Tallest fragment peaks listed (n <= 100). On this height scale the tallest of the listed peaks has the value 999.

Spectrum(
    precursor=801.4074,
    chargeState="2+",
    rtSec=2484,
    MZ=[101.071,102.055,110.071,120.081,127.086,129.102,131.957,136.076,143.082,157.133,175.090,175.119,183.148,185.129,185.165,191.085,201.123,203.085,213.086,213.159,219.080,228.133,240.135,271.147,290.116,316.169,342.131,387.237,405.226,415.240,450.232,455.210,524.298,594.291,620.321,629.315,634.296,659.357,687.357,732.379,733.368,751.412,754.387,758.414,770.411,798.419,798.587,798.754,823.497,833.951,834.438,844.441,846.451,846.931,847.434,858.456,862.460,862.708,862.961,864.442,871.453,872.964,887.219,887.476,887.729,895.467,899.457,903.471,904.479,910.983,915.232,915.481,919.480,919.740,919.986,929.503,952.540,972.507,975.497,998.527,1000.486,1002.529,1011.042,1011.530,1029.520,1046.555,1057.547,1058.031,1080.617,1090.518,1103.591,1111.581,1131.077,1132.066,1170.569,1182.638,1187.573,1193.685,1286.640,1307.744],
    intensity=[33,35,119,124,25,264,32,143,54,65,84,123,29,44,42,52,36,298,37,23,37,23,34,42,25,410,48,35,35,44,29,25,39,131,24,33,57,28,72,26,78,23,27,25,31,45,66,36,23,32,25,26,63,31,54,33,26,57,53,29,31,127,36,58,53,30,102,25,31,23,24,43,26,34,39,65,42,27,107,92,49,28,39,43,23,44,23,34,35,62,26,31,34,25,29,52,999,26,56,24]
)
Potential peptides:
- AMLVPDEIVNDMVR (almost certain)
Error: +3.1 ppm; Backbone bonds with an ion: 10 of 13
Fragment ions: 102.055 is immonium E, 175.090 is a2, 175.119 is y1, 185.165 is int. LV-CO, 203.085 is b2, 213.086 is int. PD, 213.159 is int. LV, 316.169 is b3, 342.131 is int. PDE, 405.226 is y3, 415.240 is b4, 455.210 is int. PDEI, 594.291 is y10++, 634.296 is y5, 733.368 is y6, 846.451 is y7, 975.497 is y8, 1090.518 is y9, 1187.573 is y10, 1286.640 is y11

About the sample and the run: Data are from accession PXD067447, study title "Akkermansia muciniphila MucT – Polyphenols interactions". Organism: Akkermansia muciniphila ATCC BAA-835. Recorded for this sample: strain: MucT (ATCC BAA-835); material: cells; medium: basal medium; treatment: vehicle control; time: 21 h. Proteins were proteolysed with trypsin. These are HCD spectra acquired on Orbitrap Exploris 480.